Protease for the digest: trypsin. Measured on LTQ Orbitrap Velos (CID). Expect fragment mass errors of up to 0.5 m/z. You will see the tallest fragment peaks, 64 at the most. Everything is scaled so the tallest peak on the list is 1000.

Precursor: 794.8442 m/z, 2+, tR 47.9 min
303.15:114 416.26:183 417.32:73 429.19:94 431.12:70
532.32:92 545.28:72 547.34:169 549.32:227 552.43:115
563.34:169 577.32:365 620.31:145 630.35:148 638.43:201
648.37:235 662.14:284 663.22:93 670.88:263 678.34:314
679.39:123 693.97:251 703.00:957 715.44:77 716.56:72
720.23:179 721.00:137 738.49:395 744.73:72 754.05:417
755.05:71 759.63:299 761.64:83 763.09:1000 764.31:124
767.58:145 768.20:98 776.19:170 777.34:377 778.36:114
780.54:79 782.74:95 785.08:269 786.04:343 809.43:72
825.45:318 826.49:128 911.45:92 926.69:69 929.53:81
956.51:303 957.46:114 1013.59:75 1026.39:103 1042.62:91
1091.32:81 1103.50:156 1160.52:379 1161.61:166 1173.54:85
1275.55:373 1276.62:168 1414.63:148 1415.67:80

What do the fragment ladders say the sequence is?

The precursor ion (m/z 794.8442, charge 2+) has a neutral mass of 1587.674 Da.

y ladder, starting at 19.018 for water plus a proton, read from the C-terminus:
y2 303.15: +284.13 = a gap, perhaps F + H, or H + M(+15.99), or K/Q + R
y3 416.26: +113.11 = L/I
y4 563.34: +147.08 = perhaps F, or M(+15.99)
y5 678.34: +115.00 = D
y6 825.45: +147.11 = F
y7 956.51: +131.06 = M
y8 1103.50: +146.99 = perhaps F, or M(+15.99)
y9 1160.52: +57.02 = G
y10 1275.55: +115.03 = D
Intact peptide (MH+) less the final y ion: 313.13 = an open gap

b series, N-terminal residue first, counted from a proton (1.007):
b ion 429.19: +428.18 = an open gap
b ion 911.45: +482.26 = an open gap
b ion 1026.39: +114.94 = D
b ion 1173.54: +147.15 = perhaps F, or M(+15.99)
b ion 1414.63: +241.09 = a gap, perhaps K/Q + L/I
Difference between MH+ less water and the last b ion: 156.04 = R

Given the precursor mass, the b ion at 1414.63 and the y ion at 303.15 break bonds that are 128.09 apart: K/Q

These steps get as far as {313.13}DG{146.99}MFD{147.15}L(K/Q)R, leaving the gaps open. Any L could be I.

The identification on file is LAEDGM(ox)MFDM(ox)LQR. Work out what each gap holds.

- LAE: calculated 313.164, observed 313.13
- M(ox): calculated 147.035, observed 146.99
- M(ox): calculated 147.035, observed 147.15
Peptide mass: 1587.673 Da (calculated).

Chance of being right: 85%
Could also be: LAEDGMM(ox)FDM(ox)LQR (10%)
Peak assignments (best match): {"303.15": "y2", "416.26": "y3", "429.19": "b4", "545.28": "y4-18", "552.43": "y8^2", "563.34": "y4", "638.43": "y10^2", "678.34": "y5", "679.39": "y5 isotope", "693.97": "y11-18^2", "703.00": "y11^2", "738.49": "y12^2", "786.04": "p-18^2", "825.45": "y6", "826.49": "y6 isotope", "911.45": "b8", "956.51": "y7", "957.46": "y7 isotope", "1026.39": "b9", "1103.50": "y8", "1160.52": "y9", "1161.61": "y9 isotope", "1173.54": "b10", "1275.55": "y10", "1276.62": "y10 isotope", "1414.63": "b12", "1415.67": "b12 isotope"}